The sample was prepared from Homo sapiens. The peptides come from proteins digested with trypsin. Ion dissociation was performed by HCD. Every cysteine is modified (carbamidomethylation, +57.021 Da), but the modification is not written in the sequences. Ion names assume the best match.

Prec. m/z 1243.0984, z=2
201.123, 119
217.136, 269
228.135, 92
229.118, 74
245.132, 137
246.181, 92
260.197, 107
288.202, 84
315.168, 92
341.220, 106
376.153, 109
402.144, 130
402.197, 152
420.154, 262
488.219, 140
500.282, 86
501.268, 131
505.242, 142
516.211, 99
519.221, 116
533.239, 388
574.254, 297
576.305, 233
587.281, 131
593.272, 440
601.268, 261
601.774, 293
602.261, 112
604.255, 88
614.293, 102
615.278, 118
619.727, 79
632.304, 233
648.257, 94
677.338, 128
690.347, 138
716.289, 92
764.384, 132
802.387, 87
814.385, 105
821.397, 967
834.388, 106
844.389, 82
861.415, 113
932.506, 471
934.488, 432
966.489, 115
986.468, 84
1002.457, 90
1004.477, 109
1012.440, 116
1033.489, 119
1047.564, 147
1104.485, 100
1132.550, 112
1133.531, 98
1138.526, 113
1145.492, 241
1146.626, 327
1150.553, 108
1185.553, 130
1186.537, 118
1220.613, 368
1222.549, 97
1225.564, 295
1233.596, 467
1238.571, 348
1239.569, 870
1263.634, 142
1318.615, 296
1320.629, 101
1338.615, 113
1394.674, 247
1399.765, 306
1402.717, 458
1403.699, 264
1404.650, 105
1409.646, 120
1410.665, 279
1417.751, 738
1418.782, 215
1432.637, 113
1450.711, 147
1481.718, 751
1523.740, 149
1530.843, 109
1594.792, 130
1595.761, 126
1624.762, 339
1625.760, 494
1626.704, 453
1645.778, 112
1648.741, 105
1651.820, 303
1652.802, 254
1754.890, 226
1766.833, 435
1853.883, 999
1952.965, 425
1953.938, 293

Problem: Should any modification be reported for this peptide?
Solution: The answer is yes: deamidation on N8.

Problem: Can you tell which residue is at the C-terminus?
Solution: K, that is, lysine.

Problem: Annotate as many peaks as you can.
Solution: y2 +VK (246.181), y5 +SQD (576.305), y6 +T (677.338), y7 +S (764.384), y8 +G (821.397), y9 +L (934.488), y10 +I (1047.564), y12 +TD (1263.634), y13 +M (1394.674), y14 +S (1481.718), y15 +I (1594.792), y16 +G (1651.820), y17 +N(deam) (1766.833), y18 +S (1853.883), y19 +V (1952.965), b4 (420.154), b5 +I (533.239), b6 +V (632.304), b10 (1004.477), b12 +SM (1222.549), b4-H2O (402.144), b5-NH3 (516.211), b6-H2O (614.293), b6-NH3 (615.278), b10-H2O (986.468), a5 (505.242), int(SNI) (315.168), int(SSNI) (402.197)

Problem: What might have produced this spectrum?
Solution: MSSNIVSN(deam)GISMTDILGSTSQDVK - almost certain, 99%

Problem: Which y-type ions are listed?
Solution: y2, y5, y6, y7, y8, y9, y10, y12, y13, y14, y15, y16, y17, y18 and y19.